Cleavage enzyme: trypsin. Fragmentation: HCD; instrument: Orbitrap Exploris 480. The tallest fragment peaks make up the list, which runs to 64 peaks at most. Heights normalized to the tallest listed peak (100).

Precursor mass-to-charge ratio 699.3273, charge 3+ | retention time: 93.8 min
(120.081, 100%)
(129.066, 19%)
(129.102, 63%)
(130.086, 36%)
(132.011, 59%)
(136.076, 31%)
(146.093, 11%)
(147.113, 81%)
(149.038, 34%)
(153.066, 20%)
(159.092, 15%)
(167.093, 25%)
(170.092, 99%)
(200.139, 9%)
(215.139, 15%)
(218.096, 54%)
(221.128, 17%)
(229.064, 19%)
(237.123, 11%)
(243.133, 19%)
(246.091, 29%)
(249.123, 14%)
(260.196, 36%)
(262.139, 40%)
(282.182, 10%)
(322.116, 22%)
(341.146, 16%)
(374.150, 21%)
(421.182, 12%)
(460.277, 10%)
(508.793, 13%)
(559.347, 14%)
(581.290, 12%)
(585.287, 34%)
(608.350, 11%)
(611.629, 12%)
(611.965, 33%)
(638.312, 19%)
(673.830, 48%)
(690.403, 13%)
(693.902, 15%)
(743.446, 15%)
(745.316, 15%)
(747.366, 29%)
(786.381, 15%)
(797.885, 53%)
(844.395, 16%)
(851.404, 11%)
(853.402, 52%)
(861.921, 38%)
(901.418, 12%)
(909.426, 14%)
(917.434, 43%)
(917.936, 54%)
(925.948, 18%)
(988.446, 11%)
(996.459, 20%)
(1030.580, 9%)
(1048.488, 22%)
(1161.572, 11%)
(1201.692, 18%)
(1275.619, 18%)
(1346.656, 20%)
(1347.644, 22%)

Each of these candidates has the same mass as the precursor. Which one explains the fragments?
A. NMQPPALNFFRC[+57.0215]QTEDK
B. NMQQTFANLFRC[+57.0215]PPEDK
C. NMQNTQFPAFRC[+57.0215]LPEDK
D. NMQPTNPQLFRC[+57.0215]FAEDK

Candidate B: NMQQTFANLFRC[+57.0215]PPEDK. The b and y ion matches total 8 for A, 19 for B, 9 for C and 8 for D.

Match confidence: 99%
Fragment matches: 147.113 y1 | 262.139 y2 | 585.287 y5 | 745.316 y6 | 901.418 y7 | 1161.572 y9 | 581.290 y9(2+) | 1275.619 y10 | 638.312 y10(2+) | 1346.656 y11 | 673.830 y11(2+) | 747.366 y12(2+) | 797.885 y13(2+) | 861.921 y14(2+) | 925.948 y15(2+) | 246.091 b2 | 374.150 b3 | 1048.488 b9 | 853.402 b14(2+) | 129.102 y1-H2O | 130.086 y1-NH3 | 917.434 y15-NH3(2+) | 229.064 b2-NH3 | 844.395 b14-H2O(2+) | 218.096 a2 | 221.128 int TF-CO | 249.123 int TF | 120.081 F immonium | 917.936 y15-NH3(2+) isotope